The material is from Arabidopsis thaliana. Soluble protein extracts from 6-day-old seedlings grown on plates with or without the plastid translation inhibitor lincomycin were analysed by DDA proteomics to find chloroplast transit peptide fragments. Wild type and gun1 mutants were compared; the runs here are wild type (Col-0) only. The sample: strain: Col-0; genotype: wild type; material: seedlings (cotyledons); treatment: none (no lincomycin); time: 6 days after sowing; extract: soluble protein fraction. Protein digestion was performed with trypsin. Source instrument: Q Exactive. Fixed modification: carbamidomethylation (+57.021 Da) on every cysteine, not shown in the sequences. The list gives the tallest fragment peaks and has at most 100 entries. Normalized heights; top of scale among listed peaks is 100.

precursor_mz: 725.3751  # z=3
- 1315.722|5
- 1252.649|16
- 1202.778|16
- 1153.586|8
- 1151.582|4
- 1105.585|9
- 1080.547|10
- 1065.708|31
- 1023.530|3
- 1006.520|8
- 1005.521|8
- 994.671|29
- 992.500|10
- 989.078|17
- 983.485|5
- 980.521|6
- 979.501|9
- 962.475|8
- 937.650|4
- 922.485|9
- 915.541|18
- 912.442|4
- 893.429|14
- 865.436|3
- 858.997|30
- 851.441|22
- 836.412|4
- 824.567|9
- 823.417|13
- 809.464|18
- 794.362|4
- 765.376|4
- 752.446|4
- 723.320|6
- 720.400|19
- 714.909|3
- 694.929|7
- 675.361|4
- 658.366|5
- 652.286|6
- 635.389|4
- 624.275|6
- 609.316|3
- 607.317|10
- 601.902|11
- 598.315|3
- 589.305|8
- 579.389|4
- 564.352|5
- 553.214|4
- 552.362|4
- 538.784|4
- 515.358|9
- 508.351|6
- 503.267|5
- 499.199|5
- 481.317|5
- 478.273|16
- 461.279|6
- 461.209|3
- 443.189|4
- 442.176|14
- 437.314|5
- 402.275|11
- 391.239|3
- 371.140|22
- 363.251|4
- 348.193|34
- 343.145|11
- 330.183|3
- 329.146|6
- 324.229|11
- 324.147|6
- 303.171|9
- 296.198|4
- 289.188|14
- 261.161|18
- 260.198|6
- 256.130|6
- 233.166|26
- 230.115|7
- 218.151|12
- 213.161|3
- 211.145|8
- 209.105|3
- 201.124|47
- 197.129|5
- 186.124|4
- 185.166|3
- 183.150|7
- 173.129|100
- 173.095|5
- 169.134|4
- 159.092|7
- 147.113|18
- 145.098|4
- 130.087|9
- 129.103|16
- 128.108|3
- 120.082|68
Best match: CN[Ammonia-loss]LAGKPVVTATQMLESMIK
Reliability: moderate, 75%
Neutral mass: 2173.103 Da
Ion assignments: y1-H2O (129.103); y1-NH3 (130.087); y1 (147.113); y2 (260.198); PVV internal (296.198); a3 (343.145); b3 (371.140); y3 (391.239); b4 (442.176); MLES internal (461.209); y4 (478.273); b5 (499.199); b10-H2O 2+ (503.267); b11-H2O 2+ (538.784); y5-H2O (589.305); b12 2+ (598.315); y5 (607.317); y6 (720.400); b8 (823.417); y7 (851.441); b9 (922.485); y8-NH3 (962.475); y8 (979.501); b10-H2O (1005.521); b10-H2O M+1 (1006.520); b10 (1023.530); y9 (1080.547); y10 (1151.582)